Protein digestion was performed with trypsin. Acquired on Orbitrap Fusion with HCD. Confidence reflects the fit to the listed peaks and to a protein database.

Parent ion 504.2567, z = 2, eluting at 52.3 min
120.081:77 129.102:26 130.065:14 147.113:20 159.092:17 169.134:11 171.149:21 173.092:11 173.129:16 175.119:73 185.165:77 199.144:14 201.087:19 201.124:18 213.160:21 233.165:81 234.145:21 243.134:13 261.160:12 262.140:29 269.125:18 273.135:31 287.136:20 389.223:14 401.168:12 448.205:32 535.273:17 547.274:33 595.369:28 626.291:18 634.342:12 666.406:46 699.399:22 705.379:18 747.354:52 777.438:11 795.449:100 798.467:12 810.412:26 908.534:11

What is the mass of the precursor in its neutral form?
First m/z − 1.00728, then × 2: 1006.499 Da.

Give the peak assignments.
120.081 is Imm-F | 129.102 is y1-H2O | 147.113 is y1 | 233.165 is a2 | 261.160 is b2 | 262.140 is y2 | 401.168 is int. VGED | 448.205 is y4 | 547.274 is y5 | 747.354 is y7

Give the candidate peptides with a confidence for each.
1. FIAEVGEDK (0.99)
Probably co-isolated: VIEAGHILR (2+, m/z 504.30): 175.119 is y1 | 213.160 is b2 | 595.369 is y5 | 666.406 is y6 | 795.449 is y7 | 908.534 is y8